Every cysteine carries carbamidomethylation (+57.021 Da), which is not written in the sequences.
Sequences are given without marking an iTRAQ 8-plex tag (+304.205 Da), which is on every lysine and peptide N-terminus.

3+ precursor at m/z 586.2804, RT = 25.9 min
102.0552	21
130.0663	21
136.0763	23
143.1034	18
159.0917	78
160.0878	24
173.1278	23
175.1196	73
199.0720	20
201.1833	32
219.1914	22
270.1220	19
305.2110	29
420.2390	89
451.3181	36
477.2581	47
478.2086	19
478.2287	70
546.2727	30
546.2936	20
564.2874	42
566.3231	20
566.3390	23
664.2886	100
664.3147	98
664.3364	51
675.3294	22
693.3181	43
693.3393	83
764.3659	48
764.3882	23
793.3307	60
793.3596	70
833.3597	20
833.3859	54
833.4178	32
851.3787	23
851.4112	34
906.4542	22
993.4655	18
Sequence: DGSEASLEWSSER
Confidence in the match: high, 99%
Mods: only the fixed ones; Mass error: -1.4 ppm; Bonds covered: 10 of 12; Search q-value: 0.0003; Residues the ladder does not order: S10-E12
Matched peaks: y1 = 175.1196; y4 = 478.2287; y5 = 664.3147; y6 = 793.3596; y8 = 993.4655; b1 = 420.2390; b2 = 477.2581; b3 = 564.2874; b4 = 693.3393; b5 = 764.3659; b6 = 851.4112; b3-H2O = 546.2727; b4-H2O = 675.3294; b6-H2O = 833.3859; E immonium = 102.0552; W immonium = 159.0917; tag ion = 305.2110

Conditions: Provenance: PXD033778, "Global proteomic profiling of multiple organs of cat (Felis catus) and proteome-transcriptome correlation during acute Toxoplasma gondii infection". The sample was taken from Felis catus. Tissue lysed in urea/thiourea, trypsin digestion, 8-plex iTRAQ labelling, SCX into 20 fractions, nanoLC on C18, TripleTOF 5600 data-dependent acquisition. The sample: time: 7 days post-infection. Protease for the digest: trypsin. The instrument in this experiment was TripleTOF 5600.